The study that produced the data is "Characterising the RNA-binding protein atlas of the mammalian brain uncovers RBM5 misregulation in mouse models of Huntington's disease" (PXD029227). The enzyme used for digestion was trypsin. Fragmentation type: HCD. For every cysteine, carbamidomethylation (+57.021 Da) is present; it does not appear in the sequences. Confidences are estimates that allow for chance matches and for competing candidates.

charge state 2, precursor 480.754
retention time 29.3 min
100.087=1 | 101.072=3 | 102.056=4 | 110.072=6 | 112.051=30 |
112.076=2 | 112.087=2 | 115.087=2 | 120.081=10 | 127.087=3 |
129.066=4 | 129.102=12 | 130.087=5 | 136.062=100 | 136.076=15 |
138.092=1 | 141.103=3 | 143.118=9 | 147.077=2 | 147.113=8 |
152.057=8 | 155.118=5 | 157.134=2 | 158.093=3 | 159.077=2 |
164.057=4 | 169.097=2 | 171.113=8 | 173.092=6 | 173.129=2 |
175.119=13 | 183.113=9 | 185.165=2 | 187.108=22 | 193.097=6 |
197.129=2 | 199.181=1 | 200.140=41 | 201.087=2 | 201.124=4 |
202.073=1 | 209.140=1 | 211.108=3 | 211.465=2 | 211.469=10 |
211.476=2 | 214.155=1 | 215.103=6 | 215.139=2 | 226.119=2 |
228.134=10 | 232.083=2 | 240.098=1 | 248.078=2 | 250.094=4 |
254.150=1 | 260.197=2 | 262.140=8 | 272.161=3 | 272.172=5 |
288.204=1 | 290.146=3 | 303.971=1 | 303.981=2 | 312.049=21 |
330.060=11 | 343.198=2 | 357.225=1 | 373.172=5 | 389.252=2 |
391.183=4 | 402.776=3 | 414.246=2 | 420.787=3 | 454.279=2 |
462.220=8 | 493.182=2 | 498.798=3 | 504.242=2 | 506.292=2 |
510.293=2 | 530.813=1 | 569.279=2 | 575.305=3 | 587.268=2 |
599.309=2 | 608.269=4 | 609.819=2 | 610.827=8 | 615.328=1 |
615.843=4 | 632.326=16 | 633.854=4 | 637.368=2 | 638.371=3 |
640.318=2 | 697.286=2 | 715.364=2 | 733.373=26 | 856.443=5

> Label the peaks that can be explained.
147.113 → y1 +K
262.140 → y2 +D
391.183 → y3 +E
462.220 → y4 +A
575.305 → y5 +L
632.326 → y6 +G
733.373 → y7 +T
228.134 → b2 +NL
129.102 → y1-H2O
130.087 → y1-NH3
373.172 → y3-H2O
715.364 → y7-H2O
211.108 → b2-NH3
200.140 → a2
254.150 → internal-LTG-H2O
272.161 → internal-LTG
343.198 → internal-TGLA
102.056 → immonium E

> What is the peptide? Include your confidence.
NLTGLAEDK, very high, 99%